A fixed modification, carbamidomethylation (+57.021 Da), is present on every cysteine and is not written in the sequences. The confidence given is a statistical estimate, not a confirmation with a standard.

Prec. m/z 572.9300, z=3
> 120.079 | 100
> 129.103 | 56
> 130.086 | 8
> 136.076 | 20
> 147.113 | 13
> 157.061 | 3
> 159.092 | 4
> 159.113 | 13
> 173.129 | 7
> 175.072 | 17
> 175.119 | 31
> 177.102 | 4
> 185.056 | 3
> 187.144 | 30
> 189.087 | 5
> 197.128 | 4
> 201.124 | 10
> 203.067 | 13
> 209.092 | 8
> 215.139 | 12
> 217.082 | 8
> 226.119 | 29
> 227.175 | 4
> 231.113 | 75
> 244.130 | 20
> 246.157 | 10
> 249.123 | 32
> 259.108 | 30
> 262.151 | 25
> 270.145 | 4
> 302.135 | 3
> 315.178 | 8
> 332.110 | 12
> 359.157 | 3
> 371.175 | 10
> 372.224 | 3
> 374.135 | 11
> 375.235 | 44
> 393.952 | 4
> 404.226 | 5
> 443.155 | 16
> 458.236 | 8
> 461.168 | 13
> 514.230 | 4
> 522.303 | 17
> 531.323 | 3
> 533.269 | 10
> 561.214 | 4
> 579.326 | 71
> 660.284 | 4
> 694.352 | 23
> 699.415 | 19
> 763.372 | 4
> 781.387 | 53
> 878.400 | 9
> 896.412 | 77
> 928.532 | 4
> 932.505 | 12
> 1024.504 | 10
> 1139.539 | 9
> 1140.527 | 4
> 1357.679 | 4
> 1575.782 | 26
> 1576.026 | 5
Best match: EFDSVDKN[Deamidated]SDGFLSR
Reliability: 0.99
Modified residues: deamidation on N8
Mass error: +2.5 ppm
Intensity explained: 58%
Bonds covered: 10 of 14
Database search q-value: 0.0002
Source protein: 16 kDa calcium-binding protein (A0A5K4F4R6)
Neutral mass: 1715.768 Da
Stretches of unproven order: E1-V5
Explained peaks: [(120.08, "imm F"), (896.41, "y8"), (579.33, "y5"), (781.39, "y7"), (375.24, "y3"), (249.12, "a2"), (175.12, "y1"), (259.11, "b2-H2O"), (262.15, "y2"), (694.35, "y6"), (244.13, "internal DK"), (175.07, "internal DS-CO"), (522.30, "y4"), (461.17, "b4-H2O"), (203.07, "internal DS"), (374.14, "b3-H2O"), (1024.50, "y9"), (201.12, "internal LS"), (1139.54, "y10"), (878.40, "y8-H2O"), (173.13, "internal LS-CO"), (763.37, "y7-H2O"), (561.21, "b10-NH3++"), (185.06, "internal DS-H2O"), (359.16, "internal DKN[Deamidated]"), (302.14, "internal DSV")]

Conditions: In terms of species, the sample is from Schistosoma mansoni. Conditions of this sample: material: esophageal fragment; time: adult, 45 days after mouse infection. Digest: trypsin.